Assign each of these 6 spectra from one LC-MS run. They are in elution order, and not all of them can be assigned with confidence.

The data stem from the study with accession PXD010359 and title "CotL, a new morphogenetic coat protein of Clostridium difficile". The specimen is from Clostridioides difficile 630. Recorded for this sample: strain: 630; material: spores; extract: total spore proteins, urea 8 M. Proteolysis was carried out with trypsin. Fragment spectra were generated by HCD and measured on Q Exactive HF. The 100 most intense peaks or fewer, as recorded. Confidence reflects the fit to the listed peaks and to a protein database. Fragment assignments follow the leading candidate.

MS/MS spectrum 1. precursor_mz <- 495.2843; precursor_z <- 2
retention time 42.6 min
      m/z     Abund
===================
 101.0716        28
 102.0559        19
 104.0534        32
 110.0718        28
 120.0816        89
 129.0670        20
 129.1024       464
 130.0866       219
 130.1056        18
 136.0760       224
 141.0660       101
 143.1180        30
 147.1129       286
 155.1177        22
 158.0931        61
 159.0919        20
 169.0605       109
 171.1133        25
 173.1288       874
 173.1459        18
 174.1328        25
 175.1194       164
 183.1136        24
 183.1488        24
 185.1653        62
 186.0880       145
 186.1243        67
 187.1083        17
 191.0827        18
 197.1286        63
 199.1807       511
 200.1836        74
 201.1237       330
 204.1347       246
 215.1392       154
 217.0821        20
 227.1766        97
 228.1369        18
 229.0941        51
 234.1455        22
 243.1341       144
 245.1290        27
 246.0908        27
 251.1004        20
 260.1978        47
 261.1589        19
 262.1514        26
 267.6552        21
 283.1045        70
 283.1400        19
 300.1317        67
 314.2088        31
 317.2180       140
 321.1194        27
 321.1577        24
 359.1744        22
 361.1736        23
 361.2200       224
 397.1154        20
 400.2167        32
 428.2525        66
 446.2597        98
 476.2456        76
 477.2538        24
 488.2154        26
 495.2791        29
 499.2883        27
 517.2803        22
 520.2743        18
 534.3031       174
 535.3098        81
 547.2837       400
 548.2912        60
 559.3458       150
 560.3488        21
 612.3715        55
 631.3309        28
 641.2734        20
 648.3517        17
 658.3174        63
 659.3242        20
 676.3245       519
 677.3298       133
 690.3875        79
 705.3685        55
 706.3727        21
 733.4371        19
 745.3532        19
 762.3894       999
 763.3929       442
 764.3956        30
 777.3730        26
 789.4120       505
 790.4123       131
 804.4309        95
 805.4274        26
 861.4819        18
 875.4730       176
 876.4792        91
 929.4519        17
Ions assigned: 175.1194 y1 +R | 534.3031 y4 +PVY | 267.6552 y4(2+) | 648.3517 y5 +N | 705.3685 y6 +G | 762.3894 y7 +G | 875.4730 y8 +L | 227.1766 b2 +LL | 158.0931 y1-17 | 321.1577 y2-17 | 517.2803 y4-17 | 199.1807 a2 | 229.0941 internal-GGN | 136.0760 immonium Y | 200.1836 a2 isotope | 535.3098 y4 isotope | 706.3727 y6 isotope | 763.3929 y7 isotope | 764.3956 y7 2nd isotope | 876.4792 y8 isotope
Putative IDs:
1) LLGGNPVYR as its M+1 isotope - 0.99
Mods: none
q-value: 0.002
Protein's organism: Clostridioides difficile
Residues whose order the peaks leave open: P6-Y8

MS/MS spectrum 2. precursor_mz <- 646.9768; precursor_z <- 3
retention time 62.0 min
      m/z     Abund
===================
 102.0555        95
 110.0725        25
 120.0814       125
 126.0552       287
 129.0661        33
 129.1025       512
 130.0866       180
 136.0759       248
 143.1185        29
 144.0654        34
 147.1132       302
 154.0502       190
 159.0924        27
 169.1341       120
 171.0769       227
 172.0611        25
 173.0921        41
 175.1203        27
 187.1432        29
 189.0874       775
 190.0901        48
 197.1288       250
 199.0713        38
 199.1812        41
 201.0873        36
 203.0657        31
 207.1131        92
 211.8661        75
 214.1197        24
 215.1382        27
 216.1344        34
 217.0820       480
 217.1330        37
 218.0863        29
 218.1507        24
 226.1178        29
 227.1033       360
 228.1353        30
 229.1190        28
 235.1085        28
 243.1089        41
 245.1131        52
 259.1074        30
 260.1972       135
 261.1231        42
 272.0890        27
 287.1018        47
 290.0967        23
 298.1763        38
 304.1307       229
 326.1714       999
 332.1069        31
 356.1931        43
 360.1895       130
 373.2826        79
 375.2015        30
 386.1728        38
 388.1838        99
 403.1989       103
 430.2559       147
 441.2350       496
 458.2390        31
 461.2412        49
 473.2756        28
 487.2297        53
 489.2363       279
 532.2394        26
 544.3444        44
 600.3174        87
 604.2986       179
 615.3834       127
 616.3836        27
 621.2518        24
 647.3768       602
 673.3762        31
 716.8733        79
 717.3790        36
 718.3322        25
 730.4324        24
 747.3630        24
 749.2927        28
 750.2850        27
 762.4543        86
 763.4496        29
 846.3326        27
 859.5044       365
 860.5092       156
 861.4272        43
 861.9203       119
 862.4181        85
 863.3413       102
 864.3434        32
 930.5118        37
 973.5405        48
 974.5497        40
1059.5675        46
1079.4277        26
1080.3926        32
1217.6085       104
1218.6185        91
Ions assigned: 147.1132 y1 +K | 260.1972 y2 +I | 373.2826 y3 +L | 187.1432 y3(2+) | 615.3834 y5 +NQ | 762.4543 y6 +F | 859.5044 y7 +P | 430.2559 y7(2+) | 973.5405 y8 +N | 1217.6085 y10 +DE | 716.8733 y12(2+) +SK | 861.4272 y15(2+) +SSD | 217.0820 b2 +SE | 1079.4277 b10 | 129.1025 y1-18 | 130.0866 y1-17 | 600.3174 y10-18(2+) | 199.0713 b2-18 | 189.0874 a2 | 272.0890 internal-SSD-18 | 290.0967 internal-SSD | 356.1931 internal-NQL | 487.2297 internal-PFNQ | 102.0555 immonium E | 120.0814 immonium F | 190.0901 a2 isotope | 218.0863 b2 isotope | 616.3836 y5 isotope | 717.3790 y12(2+) isotope | 860.5092 y7 isotope | 974.5497 y8 isotope | 1218.6185 y10 isotope
Putative IDs:
1) SESSDSKDENPFNQLIK as its M+1 isotope - 0.99
Mods: none
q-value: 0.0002
Protein's organism: Clostridioides difficile
Residues whose order the peaks leave open: S1-E2, S3-D5, S6-K7, D8-E9, N13-Q14

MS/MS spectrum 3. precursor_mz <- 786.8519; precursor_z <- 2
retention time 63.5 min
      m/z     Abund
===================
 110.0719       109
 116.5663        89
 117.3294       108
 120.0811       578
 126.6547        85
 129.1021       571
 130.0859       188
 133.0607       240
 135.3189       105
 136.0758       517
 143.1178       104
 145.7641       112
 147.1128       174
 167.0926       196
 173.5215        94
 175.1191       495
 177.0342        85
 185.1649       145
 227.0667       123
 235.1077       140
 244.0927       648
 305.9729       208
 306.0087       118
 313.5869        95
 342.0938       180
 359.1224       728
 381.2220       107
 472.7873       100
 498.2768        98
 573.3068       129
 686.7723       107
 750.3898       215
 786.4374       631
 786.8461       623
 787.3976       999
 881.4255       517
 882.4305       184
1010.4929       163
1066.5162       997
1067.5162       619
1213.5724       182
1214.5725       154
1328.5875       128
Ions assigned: 175.1191 y1 +R | 750.3898 y6 | 881.4255 y7 +M | 1066.5162 y9 +GQ | 1213.5724 y10 +F | 1328.5875 y11 +D | 244.0927 b2 +DQ | 359.1224 b3 +D | 227.0667 b2-17 | 342.0938 b3-17 | 235.1077 internal-SF | 120.0811 immonium F | 882.4305 y7 isotope | 1067.5162 y9 isotope | 1214.5725 y10 isotope
Putative IDs:
1) DQDFGQMNNSFIR as its M+1 isotope - 0.99
Mods: none
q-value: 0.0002
Protein's organism: Clostridioides difficile
Residues whose order the peaks leave open: D1-Q2, G5-Q6, N8-I12

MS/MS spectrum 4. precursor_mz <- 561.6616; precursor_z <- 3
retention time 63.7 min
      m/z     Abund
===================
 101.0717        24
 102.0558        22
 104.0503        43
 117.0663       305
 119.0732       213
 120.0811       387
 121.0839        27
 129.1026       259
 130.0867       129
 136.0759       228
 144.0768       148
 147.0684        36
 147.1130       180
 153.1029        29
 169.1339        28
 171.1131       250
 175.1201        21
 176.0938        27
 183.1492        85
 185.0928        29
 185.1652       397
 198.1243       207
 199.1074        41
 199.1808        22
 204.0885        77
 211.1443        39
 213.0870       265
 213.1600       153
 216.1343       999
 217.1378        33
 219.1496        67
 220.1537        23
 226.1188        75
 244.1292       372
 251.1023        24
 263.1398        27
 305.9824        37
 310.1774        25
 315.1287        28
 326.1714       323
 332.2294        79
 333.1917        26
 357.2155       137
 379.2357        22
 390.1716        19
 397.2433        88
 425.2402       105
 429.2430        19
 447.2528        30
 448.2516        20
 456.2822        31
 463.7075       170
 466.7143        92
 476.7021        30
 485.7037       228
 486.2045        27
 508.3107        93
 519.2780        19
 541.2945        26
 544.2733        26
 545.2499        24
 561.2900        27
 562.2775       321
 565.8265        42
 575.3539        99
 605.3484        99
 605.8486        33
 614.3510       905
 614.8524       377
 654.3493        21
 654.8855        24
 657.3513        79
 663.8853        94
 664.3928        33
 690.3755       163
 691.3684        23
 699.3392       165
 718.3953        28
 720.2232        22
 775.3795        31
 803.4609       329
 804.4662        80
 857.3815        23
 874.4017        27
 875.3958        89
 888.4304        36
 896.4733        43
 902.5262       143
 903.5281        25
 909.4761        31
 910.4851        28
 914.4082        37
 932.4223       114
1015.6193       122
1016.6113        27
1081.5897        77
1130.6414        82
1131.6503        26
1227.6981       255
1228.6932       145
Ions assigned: 147.1130 y1 +K | 332.2294 y3 +GK | 447.2528 y4 +D | 575.3539 y5 +K | 690.3755 y6 +D | 803.4609 y7 +L | 902.5262 y8 +V | 1015.6193 y9 +L | 508.3107 y9(2+) | 1130.6414 y10 +D | 565.8265 y10(2+) | 1227.6981 y11 +P | 614.3510 y11(2+) | 663.8853 y12(2+) +V | 244.1292 b2 +[Carbamidomethyl]-SV | 357.2155 b3 +L | 456.2822 b4 +V | 129.1026 y1-18 | 130.0867 y1-17 | 429.2430 y4-18 | 605.3484 y11-18(2+) | 654.8855 y12-18(2+) | 226.1188 b2-18 | 117.0663 a1 | 216.1343 a2 | 185.0928 internal-PD-28 | 185.1652 internal-VL-28 | 213.0870 internal-PD | 213.1600 internal-VL | 326.1714 internal-PDL | 425.2402 internal-LVPD | 217.1378 a2 isotope | 605.8486 y11-18(2+) isotope | 614.8524 y11(2+) isotope | 664.3928 y12(2+) isotope | 804.4662 y7 isotope | 903.5281 y8 isotope | 1131.6503 y10 isotope | 1228.6932 y11 isotope
Putative IDs:
1) [Carbamidomethyl]-SVLVPDLVLDKDGKK - 0.70
2) none of these - 0.30

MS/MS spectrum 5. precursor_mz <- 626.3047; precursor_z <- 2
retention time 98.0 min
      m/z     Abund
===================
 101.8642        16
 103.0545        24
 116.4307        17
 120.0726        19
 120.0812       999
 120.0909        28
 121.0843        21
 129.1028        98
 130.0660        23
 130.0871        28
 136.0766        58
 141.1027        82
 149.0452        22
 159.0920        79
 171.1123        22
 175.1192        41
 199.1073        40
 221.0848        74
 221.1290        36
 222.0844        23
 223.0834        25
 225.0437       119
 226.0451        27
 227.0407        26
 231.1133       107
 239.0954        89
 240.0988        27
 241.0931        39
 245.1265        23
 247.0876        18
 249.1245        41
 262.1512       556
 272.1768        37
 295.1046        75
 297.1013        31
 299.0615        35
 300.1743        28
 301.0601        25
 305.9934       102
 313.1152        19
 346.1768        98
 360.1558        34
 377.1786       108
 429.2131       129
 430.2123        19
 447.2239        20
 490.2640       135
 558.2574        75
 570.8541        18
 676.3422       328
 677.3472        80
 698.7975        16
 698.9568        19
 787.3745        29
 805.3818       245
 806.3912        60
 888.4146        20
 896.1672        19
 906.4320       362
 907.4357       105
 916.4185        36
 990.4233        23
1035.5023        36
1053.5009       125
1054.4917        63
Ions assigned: 175.1192 y1 +R | 262.1512 y2 +S | 377.1786 y3 +D | 490.2640 y4 +L | 676.3422 y5 +W | 805.3818 y6 +E | 906.4320 y7 +T | 1053.5009 y8 +F | 199.1073 b2 +[Formyl]-AV | 346.1768 b3 +F | 447.2239 b4 +T | 245.1265 y2-17 | 360.1558 y3-17 | 787.3745 y6-18 | 888.4146 y7-18 | 429.2131 b4-18 | 558.2574 b5-18 | 171.1123 a2 | 221.1290 internal-FT-28 | 231.1133 internal-FT-18 | 249.1245 internal-FT | 120.0812 immonium F | 159.0920 immonium W | 121.0843 immonium F isotope | 430.2123 b4-18 isotope | 677.3472 y5 isotope | 806.3912 y6 isotope | 907.4357 y7 isotope
Putative IDs:
1) [Formyl]-AVFTEWLDSR - 0.90
Mods: formylation on the N-terminus
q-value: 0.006
Protein's organism: Clostridioides difficile
Residues whose order the peaks leave open: A1-V2

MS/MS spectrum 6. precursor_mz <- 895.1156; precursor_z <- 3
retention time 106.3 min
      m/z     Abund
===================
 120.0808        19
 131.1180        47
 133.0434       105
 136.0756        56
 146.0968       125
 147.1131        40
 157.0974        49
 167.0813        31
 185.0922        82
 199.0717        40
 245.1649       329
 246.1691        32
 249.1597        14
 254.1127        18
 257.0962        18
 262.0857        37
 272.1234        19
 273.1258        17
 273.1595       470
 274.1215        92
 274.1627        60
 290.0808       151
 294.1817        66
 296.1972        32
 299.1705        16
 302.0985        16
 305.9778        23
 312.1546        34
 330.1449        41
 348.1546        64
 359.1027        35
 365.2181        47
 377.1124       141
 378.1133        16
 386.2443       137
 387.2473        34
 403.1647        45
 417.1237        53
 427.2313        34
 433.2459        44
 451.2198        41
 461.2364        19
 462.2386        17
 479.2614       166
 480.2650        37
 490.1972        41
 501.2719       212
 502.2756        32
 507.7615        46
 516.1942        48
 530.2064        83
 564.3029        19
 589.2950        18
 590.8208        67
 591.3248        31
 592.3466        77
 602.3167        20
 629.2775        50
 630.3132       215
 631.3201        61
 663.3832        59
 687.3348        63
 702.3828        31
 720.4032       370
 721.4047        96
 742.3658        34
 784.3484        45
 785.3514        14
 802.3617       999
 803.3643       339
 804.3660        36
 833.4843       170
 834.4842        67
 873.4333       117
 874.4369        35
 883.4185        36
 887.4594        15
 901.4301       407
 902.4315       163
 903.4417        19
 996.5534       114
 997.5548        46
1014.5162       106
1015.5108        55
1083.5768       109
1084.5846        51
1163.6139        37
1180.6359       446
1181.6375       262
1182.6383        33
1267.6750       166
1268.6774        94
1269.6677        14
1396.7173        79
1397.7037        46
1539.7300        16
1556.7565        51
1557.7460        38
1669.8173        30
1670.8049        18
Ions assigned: 147.1131 y1 +K | 294.1817 y2 +F | 365.2181 y3 +A | 479.2614 y4 +N | 592.3466 y5 +I | 663.3832 y6 +A | 720.4032 y7 +G | 833.4843 y8 +I | 996.5534 y9 +Y | 1083.5768 y10 +S | 1180.6359 y11 +P | 590.8208 y11(2+) | 1267.6750 y12 +S | 1396.7173 y13 +E | 1556.7565 y14 +C[Carbamidomethyl] | 1669.8173 y15 +L | 273.1595 b2 +[Delta:H(2)C(2)]-VF | 386.2443 b3 +I | 501.2719 b4 +D | 630.3132 b5 +E | 687.3348 b6 +G | 802.3617 b7 +D | 901.4301 b8 +V | 1014.5162 b9 +I | 1163.6139 y11-17 | 784.3484 b7-18 | 883.4185 b8-18 | 245.1649 a2 | 602.3167 a5 | 873.4333 a8 | 157.0974 internal-SP-28 | 167.0813 internal-SP-18 | 185.0922 internal-SP | 262.0857 internal-C[Carbamidomethyl]E-28 | 272.1234 internal-GDV | 274.1215 internal-LC[Carbamidomethyl] | 290.0808 internal-C[Carbamidomethyl]E | 299.1705 internal-AIN | 302.0985 internal-DEG | 330.1449 internal-PSY-18 | 348.1546 internal-PSY | 359.1027 internal-C[Carbamidomethyl]ES-18 | 377.1124 internal-C[Carbamidomethyl]ES | 403.1647 internal-LC[Carbamidomethyl]E | 417.1237 internal-DEGD | 461.2364 internal-PSYI | 490.1972 internal-LC[Carbamidomethyl]ES | 589.2950 internal-PSYIGA | 120.0808 immonium F | 133.0434 immonium C(cam) | 136.0756 immonium Y | 246.1691 a2 isotope | 274.1627 b2 isotope | 378.1133 internal-C[Carbamidomethyl]ES isotope | 387.2473 b3 isotope | 480.2650 y4 isotope | 502.2756 b4 isotope | 591.3248 y11(2+) isotope | 631.3201 b5 isotope | 721.4047 y7 isotope | 785.3514 b7-18 isotope | 803.3643 b7 isotope | 804.3660 b7 2nd isotope | 834.4842 y8 isotope | 874.4369 a8 isotope | 902.4315 b8 isotope | 903.4417 b8 2nd isotope | 997.5548 y9 isotope | 1015.5108 b9 isotope | 1084.5846 y10 isotope | 1181.6375 y11 isotope | 1182.6383 y11 2nd isotope | 1268.6774 y12 isotope
Putative IDs:
1) [Delta:H(2)C(2)]-VFIDEGDVILC[Carbamidomethyl]ESPSYIGAINAFK - 0.90
Mods: an acetaldehyde adduct on the N-terminus and carbamidomethylation on C11
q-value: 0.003
Protein's organism: Clostridioides difficile
Residues whose order the peaks leave open: V1-F2